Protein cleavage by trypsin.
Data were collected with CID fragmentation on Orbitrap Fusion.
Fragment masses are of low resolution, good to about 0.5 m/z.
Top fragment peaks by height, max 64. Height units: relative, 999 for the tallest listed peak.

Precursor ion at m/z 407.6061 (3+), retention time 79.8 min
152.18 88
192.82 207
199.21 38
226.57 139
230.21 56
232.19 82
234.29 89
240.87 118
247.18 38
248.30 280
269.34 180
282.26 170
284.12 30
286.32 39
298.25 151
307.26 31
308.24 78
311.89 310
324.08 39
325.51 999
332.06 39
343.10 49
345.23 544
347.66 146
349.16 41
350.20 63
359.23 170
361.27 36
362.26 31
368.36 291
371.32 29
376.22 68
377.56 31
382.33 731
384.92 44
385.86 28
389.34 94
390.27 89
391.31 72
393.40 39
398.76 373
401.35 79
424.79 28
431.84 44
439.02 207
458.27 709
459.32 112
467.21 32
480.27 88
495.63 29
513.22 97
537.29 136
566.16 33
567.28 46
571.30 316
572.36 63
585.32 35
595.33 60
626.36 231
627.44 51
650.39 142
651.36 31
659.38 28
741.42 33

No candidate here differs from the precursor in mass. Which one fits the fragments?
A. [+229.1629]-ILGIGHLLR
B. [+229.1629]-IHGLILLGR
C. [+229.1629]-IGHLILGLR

Answer: B
Looking at matched b and y ions, we get 8 for A, 17 for B and 12 for C.

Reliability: secure
Ions assigned: 232.19 = y2+; 240.87 = b2++; 269.34 = b3++; 286.32 = y5++; 325.51 = b4++; 345.23 = y3+; 371.32 = y7++; 382.33 = b5++; 439.02 = b6++; 458.27 = y4+; 459.32 = y4+ 13C; 480.27 = b2+; 537.29 = b3+; 571.30 = y5+; 572.36 = y5+ 13C; 650.39 = b4+; 651.36 = b4+ 13C; 741.42 = y7+